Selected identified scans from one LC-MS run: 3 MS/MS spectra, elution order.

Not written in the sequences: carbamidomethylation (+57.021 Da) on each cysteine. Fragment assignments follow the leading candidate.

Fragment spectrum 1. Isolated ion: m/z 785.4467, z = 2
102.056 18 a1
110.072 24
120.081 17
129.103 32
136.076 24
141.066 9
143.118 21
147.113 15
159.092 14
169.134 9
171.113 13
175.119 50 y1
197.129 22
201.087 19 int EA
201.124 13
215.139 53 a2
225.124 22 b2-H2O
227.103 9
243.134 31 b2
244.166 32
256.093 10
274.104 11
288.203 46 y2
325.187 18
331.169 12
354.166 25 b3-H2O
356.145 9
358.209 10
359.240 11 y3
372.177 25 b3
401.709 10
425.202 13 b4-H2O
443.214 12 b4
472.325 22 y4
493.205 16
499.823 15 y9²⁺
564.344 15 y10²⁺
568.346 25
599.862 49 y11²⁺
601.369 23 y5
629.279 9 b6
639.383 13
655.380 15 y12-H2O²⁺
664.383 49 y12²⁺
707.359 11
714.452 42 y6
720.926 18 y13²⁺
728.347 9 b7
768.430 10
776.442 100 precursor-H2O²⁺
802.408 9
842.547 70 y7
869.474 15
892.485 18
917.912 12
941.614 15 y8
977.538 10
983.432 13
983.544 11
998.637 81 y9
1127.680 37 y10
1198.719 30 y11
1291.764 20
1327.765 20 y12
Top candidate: ELEAEGVKLELALR
Conf.: 0.99
Precursor mass error: +0.9 ppm; Protein match: [F-actin]-monooxygenase MICAL1 (MICAL1, Q8TDZ2); Species: Homo sapiens; Observed mass: 1568.879 Da

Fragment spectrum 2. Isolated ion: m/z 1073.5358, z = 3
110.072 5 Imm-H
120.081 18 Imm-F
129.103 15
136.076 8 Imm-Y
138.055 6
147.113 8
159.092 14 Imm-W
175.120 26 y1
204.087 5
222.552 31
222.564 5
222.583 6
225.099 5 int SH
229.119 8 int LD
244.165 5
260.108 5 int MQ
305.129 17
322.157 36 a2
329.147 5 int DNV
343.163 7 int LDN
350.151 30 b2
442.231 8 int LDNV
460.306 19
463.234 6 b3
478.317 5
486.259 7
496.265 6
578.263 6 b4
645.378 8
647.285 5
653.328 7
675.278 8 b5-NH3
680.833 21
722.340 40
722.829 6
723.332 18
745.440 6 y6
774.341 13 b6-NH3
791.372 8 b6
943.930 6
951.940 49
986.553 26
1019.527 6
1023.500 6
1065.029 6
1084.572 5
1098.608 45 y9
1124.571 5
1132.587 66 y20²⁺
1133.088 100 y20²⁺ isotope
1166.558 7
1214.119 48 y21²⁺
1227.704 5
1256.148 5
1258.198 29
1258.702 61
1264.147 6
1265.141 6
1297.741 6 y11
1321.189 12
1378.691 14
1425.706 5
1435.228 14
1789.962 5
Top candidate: WYLDNVYPEMQISGSHAKPQQPIFVNR at M+1
Conf.: 0.90
Protein match: Polypeptide N-acetylgalactosaminyltransferase 11 (GALNT11, Q8NCW6); Species: Homo sapiens; Observed mass: 3217.586 Da (M+1 peak)

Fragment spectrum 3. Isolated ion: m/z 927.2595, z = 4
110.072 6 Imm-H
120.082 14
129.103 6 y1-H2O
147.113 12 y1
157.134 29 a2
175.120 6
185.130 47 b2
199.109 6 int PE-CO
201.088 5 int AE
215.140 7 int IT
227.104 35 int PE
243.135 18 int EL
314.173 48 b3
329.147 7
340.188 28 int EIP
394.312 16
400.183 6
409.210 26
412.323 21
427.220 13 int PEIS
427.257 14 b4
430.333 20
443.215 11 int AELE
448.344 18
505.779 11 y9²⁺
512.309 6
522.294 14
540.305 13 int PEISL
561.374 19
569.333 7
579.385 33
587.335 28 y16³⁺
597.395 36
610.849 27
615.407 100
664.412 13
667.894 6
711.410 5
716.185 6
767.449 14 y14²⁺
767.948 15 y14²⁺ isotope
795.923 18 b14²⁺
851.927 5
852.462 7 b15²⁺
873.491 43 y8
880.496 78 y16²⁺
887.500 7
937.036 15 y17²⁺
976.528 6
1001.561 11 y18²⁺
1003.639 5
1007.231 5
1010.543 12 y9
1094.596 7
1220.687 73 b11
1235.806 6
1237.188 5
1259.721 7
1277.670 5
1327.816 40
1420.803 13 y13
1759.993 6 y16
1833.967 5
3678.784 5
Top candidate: IAELEMGLLHLQQNIEIPEISLPIHPMITNVAK at M+1
Conf.: 0.90
Protein match: Cytoplasmic dynein 1 heavy chain 1 (DYNC1H1, Q14204); Species: Homo sapiens; Observed mass: 3705.009 Da (M+1 peak)

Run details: Source species: Homo sapiens. Recorded for this sample: material: kidney tissue; method: LC-MS/MS, Q Exactive HF. The proteins underwent trypsin digestion. Tandem mass spectra were obtained by HCD.